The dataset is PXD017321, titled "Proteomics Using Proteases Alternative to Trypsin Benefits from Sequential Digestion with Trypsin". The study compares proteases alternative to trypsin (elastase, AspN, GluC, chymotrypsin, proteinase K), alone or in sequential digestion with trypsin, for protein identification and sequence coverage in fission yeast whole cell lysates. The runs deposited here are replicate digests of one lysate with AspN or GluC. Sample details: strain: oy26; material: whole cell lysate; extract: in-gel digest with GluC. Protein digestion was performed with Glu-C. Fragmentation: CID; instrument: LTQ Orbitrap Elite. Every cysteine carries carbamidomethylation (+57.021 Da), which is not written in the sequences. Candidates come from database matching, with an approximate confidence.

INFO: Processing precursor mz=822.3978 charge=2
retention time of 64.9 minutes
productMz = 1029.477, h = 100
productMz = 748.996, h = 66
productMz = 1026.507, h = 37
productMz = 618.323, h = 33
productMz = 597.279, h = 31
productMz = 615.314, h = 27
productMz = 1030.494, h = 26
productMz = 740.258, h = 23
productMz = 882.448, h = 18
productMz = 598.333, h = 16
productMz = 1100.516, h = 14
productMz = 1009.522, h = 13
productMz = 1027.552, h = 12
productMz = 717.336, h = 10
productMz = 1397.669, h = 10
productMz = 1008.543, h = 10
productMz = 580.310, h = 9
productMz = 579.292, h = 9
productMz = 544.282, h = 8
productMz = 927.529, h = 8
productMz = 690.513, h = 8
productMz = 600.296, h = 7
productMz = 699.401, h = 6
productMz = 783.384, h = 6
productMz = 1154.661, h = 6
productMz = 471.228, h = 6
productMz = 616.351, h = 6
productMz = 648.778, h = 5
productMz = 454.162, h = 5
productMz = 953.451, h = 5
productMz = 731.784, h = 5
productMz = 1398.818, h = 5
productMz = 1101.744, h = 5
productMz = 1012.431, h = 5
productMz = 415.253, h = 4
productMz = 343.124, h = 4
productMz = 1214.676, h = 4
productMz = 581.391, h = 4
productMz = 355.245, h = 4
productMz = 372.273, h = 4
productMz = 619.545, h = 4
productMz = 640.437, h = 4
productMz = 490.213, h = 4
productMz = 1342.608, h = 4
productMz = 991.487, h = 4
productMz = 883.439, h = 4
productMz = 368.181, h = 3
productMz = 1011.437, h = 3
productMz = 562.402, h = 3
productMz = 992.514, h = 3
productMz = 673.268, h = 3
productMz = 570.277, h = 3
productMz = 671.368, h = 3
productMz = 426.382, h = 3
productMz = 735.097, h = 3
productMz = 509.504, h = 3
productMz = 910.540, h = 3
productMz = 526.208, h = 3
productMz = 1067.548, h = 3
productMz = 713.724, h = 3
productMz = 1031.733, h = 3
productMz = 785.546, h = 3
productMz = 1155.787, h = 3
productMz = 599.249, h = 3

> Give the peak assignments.
y4 (490.21), y6 (717.34), y9 (1029.48), y10 (1100.52), y12 (1342.61), b5 (544.28), b6 (615.31), b10 (1026.51), b13 (1397.67), y9-H2O (1011.44), y9-NH3 (1012.43), b6-H2O (597.28), b10-H2O (1008.54), b10-NH3 (1009.52), y9 isotope (1030.49)

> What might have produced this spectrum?
TVTQNAPNTVQDQVE - very strong

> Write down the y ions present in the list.
y4, y6, y9, y10 and y12.